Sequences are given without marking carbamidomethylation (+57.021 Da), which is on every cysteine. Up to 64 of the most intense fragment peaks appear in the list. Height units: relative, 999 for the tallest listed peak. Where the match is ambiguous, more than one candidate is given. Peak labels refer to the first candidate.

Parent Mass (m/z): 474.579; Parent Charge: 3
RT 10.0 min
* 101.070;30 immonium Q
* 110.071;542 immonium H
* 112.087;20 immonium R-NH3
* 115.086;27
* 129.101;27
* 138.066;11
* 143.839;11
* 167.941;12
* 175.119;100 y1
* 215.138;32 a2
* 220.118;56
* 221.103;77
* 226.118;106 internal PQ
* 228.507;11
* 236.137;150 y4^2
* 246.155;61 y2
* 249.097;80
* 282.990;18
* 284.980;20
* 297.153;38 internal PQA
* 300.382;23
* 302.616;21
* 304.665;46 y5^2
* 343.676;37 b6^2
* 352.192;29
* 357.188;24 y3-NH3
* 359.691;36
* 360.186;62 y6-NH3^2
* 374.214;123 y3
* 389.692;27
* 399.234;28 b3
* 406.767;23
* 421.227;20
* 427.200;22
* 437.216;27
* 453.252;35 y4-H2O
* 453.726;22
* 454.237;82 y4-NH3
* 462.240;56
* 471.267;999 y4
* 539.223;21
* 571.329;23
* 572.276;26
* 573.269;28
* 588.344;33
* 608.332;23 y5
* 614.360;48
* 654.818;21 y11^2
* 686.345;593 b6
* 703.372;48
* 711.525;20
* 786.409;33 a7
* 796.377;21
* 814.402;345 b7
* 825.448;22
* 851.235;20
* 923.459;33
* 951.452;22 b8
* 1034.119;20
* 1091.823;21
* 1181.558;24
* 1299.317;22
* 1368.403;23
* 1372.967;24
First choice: IERTADQHPQAR - 0.99
Modifications: none | Measured neutral mass: 1420.715 Da | Stretches of unproven order: E2-R3, T4-D6

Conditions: The sample: run type: standard. Fragmented by HCD. These are synthetic peptides, not a digest.